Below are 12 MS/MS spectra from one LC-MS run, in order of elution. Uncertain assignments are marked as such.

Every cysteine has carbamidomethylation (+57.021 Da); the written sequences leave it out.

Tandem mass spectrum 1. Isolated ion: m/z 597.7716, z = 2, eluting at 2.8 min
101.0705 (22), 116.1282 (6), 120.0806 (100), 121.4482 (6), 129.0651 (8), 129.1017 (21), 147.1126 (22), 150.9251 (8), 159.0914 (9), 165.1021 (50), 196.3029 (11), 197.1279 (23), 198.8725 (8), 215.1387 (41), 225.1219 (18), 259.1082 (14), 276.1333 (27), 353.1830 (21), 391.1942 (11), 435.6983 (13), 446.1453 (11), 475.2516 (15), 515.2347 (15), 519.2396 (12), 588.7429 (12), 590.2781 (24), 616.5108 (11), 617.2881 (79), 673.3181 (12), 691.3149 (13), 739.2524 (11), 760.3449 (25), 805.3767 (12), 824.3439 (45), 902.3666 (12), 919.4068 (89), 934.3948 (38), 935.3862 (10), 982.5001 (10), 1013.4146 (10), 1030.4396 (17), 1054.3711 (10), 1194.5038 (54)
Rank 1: FQNNSEDNVK 90%
Modified residues: none
Peak identities: y1 (147.1126) | y4 (475.2516) | y6 (691.3149) | y7 (805.3767) | y8 (919.4068) | b2 (276.1333) | y1-H2O (129.1017) | y6-H2O (673.3181) | y9-H2O²⁺ (515.2347) | b2-NH3 (259.1082) | b9-H2O (1030.4396) | Imm-Q (101.0705) | Imm-F (120.0806)

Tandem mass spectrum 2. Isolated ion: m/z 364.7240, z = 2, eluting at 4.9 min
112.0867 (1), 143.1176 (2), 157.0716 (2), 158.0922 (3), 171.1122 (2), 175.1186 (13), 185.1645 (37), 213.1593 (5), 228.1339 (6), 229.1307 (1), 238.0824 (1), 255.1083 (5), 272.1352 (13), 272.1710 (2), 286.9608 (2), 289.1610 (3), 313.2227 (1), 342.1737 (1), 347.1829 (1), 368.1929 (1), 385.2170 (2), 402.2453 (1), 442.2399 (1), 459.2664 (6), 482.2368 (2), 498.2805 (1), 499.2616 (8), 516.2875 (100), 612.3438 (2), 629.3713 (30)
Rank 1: VLGGINR 98%
Modified residues: none
Peak identities: y1 (175.1186) | y2 (289.1610) | y3 (402.2453) | y4 (459.2664) | y5 (516.2875) | y6 (629.3713) | b2 (213.1593) | y1-NH3 (158.0922) | y2-NH3 (272.1352) | y3-NH3 (385.2170) | y4-NH3 (442.2399) | y5-NH3 (499.2616) | y6-NH3 (612.3438) | a2 (185.1645) | internal-LG-CO (143.1176) | internal-LG (171.1122) | internal-IN (228.1339) | internal-GGIN (342.1737) | Imm-R-NH3 (112.0867)

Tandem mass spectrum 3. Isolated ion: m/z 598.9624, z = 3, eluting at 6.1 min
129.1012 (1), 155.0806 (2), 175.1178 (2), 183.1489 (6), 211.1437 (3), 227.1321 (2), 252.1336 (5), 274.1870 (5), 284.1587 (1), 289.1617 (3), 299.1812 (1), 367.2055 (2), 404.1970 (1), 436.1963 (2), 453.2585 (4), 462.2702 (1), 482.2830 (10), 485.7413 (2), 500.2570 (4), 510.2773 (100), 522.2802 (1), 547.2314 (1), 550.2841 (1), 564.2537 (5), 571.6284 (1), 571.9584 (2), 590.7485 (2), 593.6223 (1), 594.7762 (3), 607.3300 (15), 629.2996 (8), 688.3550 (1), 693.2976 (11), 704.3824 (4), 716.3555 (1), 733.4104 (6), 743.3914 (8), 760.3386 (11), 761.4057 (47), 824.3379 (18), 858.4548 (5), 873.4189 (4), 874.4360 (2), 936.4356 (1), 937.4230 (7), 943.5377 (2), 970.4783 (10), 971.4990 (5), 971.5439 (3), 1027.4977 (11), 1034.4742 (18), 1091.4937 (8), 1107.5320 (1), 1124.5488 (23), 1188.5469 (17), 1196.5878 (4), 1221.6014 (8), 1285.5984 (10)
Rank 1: RQQHQEEEDILDVR 70%; anything else 30%
Peak identities: y1 (175.1178) | y2 (274.1870) | b4 (550.2841) | b6²⁺ (404.1970) | b7 (936.4356) | b9²⁺ (590.7485) | y8-H2O (970.4783) | y8-H2O²⁺ (485.7413)

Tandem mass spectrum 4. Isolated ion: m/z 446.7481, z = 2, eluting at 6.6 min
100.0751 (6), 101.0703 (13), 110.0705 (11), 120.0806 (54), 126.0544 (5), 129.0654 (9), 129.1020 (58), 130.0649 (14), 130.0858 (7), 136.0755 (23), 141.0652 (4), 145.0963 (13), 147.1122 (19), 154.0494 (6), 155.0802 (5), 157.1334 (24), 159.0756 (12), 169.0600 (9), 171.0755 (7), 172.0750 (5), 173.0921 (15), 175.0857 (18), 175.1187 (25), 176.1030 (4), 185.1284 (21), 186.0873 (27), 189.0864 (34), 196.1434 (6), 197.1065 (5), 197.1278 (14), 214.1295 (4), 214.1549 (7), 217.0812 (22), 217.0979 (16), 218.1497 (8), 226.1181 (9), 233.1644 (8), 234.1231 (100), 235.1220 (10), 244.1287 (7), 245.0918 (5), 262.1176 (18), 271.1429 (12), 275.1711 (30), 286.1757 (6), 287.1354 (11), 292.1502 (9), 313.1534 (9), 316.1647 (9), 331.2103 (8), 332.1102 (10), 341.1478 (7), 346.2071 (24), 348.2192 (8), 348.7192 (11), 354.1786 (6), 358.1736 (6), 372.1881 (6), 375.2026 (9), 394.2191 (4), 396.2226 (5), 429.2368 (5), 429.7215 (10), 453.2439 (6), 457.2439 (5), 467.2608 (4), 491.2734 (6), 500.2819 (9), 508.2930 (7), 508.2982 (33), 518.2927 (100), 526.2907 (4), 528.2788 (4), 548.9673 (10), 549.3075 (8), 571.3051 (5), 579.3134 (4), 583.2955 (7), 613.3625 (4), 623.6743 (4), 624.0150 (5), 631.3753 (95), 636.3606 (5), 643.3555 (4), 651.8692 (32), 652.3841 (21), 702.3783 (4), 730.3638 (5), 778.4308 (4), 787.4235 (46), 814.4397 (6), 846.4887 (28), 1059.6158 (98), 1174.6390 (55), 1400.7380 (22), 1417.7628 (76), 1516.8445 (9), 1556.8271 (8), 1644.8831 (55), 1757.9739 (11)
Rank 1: no reliable match
Part of the spectrum fits: IATGQIAGVDKDGRPLQPHVR, 5+, precursor 446.45. Ions: y1 (175.1187) | b2 (185.1284) | b3 (286.1757) | y4 (508.2982) | y5 (636.3606) | y7 (846.4887) | y9 (1059.6158) | y10 (1174.6390) | y12 (1417.7628) | y15 (1644.8831) | y16 (1757.9739)

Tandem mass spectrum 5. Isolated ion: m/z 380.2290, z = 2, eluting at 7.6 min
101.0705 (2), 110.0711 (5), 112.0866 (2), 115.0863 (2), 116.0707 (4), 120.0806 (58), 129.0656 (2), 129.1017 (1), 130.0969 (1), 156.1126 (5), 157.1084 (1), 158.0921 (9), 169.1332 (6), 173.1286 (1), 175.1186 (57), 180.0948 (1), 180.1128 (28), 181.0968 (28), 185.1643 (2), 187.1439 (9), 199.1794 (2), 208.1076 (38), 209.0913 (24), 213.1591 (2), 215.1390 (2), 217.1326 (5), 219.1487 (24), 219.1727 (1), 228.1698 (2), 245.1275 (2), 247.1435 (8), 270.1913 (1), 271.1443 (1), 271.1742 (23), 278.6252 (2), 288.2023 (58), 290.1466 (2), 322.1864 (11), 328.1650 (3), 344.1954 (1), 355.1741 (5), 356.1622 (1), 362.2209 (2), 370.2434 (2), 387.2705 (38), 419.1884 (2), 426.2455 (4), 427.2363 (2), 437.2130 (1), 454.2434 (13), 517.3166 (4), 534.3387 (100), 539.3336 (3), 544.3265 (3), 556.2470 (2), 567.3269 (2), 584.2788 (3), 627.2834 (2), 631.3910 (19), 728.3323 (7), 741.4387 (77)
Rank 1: unassigned

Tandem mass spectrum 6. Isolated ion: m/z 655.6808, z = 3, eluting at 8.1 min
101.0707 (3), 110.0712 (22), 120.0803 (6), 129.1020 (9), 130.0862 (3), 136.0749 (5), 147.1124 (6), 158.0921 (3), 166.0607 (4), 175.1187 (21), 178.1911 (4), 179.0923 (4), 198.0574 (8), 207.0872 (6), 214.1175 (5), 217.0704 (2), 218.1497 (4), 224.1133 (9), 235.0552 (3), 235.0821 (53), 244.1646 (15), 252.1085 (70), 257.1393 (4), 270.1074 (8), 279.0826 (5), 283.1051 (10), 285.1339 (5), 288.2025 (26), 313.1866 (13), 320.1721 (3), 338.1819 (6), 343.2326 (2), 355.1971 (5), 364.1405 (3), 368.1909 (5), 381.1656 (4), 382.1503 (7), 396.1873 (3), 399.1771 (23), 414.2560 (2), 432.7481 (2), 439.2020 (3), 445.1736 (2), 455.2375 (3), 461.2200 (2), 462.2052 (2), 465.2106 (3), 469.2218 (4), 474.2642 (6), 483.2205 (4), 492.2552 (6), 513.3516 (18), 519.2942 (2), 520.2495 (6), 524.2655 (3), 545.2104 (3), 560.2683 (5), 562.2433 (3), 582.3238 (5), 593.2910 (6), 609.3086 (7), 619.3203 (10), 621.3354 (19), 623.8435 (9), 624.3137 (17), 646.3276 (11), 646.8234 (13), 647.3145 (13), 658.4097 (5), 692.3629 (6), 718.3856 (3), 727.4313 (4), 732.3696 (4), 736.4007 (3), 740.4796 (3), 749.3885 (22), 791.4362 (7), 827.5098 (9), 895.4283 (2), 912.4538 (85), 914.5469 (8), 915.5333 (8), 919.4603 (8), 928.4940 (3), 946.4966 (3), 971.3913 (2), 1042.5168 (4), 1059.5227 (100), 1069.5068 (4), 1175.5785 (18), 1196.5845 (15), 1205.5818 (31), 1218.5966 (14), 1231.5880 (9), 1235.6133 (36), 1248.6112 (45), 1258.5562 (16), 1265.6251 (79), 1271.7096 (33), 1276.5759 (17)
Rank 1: no peptide assigned

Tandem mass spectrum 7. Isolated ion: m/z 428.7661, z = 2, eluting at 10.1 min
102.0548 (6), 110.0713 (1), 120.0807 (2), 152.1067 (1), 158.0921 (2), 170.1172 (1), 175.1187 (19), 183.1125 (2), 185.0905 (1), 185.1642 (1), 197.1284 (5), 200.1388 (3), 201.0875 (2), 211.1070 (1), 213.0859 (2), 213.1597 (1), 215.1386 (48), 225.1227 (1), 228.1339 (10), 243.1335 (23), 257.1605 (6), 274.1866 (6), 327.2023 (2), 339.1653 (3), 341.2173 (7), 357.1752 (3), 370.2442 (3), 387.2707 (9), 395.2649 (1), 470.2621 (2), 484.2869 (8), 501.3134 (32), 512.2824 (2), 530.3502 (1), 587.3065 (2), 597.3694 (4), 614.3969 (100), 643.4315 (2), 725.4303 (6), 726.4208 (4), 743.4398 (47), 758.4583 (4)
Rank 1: LELNLVR 95%
Modified residues: none
Peak identities: y1 (175.1187) | y2 (274.1866) | y3 (387.2707) | y4 (501.3134) | y5 (614.3969) | y6 (743.4398) | b2 (243.1335) | b4 (470.2621) | y1-NH3 (158.0921) | y2-NH3 (257.1605) | y3-NH3 (370.2442) | y4-NH3 (484.2869) | y5-NH3 (597.3694) | y6-H2O (725.4303) | b2-H2O (225.1227) | a2 (215.1386) | internal-LV-CO (185.1642) | internal-LN-CO (200.1388) | internal-LV (213.1597) | internal-LN (228.1339) | internal-NLV (327.2023) | internal-ELN-H2O (339.1653) | internal-LNL (341.2173) | internal-ELN (357.1752) | Imm-E (102.0548)

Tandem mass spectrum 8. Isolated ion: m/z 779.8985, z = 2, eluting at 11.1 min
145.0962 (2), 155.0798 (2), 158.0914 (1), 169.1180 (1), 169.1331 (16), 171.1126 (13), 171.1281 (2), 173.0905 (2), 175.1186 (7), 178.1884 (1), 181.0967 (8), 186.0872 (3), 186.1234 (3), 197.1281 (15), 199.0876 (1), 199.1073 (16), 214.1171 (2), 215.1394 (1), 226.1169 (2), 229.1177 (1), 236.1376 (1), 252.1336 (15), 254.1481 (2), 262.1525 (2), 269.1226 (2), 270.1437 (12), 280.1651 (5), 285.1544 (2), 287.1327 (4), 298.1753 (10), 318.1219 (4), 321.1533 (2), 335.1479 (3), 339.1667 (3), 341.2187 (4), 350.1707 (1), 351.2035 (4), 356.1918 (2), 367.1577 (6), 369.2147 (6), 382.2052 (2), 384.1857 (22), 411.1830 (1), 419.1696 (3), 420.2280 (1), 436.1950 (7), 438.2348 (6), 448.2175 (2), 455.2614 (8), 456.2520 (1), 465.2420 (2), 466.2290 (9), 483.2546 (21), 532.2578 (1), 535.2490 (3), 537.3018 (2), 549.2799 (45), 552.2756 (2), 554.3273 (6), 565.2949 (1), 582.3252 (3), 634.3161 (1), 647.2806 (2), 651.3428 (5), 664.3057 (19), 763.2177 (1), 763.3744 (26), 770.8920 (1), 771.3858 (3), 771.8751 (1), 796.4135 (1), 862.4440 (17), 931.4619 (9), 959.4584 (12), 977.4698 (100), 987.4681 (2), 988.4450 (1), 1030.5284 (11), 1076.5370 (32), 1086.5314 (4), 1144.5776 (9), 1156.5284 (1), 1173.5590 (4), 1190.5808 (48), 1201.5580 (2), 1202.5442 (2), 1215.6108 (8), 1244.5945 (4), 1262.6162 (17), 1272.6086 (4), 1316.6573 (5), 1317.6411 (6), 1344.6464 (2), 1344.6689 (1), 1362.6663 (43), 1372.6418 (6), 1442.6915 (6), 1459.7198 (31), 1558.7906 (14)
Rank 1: not identified

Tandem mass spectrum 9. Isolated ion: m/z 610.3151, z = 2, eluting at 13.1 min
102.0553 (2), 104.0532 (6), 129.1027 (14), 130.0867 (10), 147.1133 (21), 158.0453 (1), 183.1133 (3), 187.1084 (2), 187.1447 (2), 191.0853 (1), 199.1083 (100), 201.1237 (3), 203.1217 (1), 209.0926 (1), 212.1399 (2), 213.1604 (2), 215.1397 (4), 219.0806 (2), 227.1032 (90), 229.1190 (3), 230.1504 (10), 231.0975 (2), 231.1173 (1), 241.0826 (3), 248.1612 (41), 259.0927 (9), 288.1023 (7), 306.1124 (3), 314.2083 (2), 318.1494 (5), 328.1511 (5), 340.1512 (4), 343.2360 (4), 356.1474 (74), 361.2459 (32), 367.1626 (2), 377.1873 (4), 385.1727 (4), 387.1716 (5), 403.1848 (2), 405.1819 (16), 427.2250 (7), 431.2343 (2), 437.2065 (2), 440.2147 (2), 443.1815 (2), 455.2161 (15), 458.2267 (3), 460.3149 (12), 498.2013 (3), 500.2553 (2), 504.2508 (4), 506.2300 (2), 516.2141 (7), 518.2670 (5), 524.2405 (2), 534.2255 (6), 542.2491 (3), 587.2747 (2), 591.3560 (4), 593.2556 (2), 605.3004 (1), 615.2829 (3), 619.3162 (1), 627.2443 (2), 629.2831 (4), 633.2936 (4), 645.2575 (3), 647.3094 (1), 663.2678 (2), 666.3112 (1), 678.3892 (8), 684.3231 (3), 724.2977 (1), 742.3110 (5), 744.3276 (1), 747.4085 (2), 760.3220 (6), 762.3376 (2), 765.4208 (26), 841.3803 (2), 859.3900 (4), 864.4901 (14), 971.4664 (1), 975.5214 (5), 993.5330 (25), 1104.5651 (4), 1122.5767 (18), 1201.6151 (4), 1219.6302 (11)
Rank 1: no reliable match

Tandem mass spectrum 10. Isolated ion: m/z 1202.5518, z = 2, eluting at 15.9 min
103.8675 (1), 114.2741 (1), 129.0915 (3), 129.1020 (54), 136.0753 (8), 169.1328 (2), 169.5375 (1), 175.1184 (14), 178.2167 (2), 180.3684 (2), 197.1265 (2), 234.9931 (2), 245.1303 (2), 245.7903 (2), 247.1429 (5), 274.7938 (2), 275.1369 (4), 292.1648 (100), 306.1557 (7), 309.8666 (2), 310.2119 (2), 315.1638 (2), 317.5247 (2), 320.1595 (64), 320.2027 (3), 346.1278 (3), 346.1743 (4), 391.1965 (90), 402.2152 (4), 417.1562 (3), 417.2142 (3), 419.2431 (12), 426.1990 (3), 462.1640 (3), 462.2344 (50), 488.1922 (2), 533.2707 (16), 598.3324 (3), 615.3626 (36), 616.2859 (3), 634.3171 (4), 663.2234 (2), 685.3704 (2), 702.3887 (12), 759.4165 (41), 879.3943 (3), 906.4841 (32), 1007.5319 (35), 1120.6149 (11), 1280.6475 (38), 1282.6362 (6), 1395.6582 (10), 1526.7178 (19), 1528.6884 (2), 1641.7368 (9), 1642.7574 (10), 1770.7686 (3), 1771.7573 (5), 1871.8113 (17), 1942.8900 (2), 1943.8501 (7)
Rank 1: no peptide assigned

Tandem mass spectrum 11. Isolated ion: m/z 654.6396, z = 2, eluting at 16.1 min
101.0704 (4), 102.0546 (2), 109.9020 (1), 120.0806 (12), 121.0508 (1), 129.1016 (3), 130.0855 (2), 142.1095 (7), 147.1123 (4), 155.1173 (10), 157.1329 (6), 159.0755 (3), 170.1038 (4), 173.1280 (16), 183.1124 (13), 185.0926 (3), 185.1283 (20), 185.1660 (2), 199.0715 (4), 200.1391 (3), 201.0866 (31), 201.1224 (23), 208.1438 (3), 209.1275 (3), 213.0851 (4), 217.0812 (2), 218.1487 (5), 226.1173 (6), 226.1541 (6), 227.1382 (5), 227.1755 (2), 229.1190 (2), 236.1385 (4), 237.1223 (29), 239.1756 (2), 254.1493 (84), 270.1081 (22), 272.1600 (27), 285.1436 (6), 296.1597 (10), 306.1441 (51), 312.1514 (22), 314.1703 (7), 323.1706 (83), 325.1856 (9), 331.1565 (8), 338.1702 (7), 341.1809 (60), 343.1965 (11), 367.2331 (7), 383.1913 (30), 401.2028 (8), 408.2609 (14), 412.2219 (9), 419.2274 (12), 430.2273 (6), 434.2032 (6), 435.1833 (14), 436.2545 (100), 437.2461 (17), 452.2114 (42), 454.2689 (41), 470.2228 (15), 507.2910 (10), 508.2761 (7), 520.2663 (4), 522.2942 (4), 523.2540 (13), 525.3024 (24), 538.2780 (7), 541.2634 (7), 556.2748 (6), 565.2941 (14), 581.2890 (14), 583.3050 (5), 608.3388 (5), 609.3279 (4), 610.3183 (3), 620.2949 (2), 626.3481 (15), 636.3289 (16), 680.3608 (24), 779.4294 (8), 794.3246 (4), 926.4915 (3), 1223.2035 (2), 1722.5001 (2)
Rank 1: unknown

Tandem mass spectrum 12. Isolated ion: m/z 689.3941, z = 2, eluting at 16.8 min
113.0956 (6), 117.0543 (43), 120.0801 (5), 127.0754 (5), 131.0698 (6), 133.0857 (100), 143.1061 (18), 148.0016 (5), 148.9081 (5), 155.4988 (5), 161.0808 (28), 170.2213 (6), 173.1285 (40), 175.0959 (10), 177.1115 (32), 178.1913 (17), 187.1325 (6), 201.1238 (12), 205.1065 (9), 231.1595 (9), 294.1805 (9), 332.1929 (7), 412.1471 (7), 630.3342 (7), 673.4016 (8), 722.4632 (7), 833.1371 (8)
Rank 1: no reliable match

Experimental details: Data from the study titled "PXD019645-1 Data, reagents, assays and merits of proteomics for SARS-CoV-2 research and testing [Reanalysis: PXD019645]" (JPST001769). The sample was digested using trypsin. Acquisition instrument: Orbitrap Fusion Lumos.